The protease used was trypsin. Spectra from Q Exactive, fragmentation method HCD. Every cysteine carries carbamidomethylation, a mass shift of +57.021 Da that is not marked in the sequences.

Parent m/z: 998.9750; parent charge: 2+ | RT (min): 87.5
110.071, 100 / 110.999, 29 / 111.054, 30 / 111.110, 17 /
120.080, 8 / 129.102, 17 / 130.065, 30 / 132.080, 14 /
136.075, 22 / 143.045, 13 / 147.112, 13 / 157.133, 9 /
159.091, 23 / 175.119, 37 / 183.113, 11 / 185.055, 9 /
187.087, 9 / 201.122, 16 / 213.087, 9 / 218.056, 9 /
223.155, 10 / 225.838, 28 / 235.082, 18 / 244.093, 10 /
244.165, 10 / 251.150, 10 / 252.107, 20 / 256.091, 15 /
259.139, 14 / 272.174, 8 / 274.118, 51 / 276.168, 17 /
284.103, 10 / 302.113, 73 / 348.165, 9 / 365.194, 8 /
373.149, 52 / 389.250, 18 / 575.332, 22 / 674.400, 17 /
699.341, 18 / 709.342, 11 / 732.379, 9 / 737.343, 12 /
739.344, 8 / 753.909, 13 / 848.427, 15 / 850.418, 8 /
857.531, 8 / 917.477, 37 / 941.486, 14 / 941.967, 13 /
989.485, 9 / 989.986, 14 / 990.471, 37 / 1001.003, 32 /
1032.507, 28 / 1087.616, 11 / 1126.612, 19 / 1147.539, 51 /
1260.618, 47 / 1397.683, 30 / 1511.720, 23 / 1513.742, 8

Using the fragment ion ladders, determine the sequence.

Since the precursor at m/z 998.9750 has charge 2+, its neutral mass is 1995.935 Da.

The y-ion series, read from the C-terminus, with a start of 19.018 (water plus a proton):
y1 175.119: +156.101 = R
y2 276.168: +101.049 = T
y3 389.250: +113.082 = L/I
y4 575.332: +186.082 = W
y5 674.400: +99.068 = V
y7 917.477: +243.077 = a gap that may be D + Q, or E + N (this step gives no order)
y8 1032.507: +115.030 = D
y9 1147.539: +115.032 = D
y10 1260.618: +113.079 = L/I
y11 1397.683: +137.065 = H
y12 1511.720: +114.037 = N
Interval from the last y ion to the full peptide (MH+): 485.22 = a gap, not read here

We read the b series from the N-terminus, starting from a proton (1.007):
b2 302.113: +301.106 = a gap that may be D + W (this step gives no order)
b3 373.149: +71.036 = A
b ion 737.343: +364.194 = a gap, not read here
b ion 850.418: +113.075 = L/I

Joining the ladders at b 373.149 and y 1511.720: 113.08 = L/I

The steps fix [301.106 Da]ALNHLDD[243.077 Da]VWLTR, where a mass stands for residues that they leave open. L stands for leucine or isoleucine, which have the same mass.

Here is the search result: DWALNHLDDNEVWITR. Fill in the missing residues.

301.106: DW, 301.106 by calculation
243.077: NE, 243.086 by calculation
The peptide's calculated mass is 1995.944 Da.

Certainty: 0.99
Assignments:
ion	m/z
Imm-H	110.071
Imm-W	159.091
y1	175.119
int HL-CO	223.155
int NE	244.093
int HL	251.150
int NH	252.107
y2-NH3	259.139
a2	274.118
y2	276.168
b2-H2O	284.103
b2	302.113
int LNH	365.194
b3	373.149
y3	389.250
y4	575.332
y5	674.400
y11++	699.341
a6	709.342
b6	737.343
y14++	848.427
b7	850.418
y7	917.477
precursor-NH3++	990.471
y8	1032.507
y9	1147.539
y10	1260.618
y11	1397.683
y12	1511.720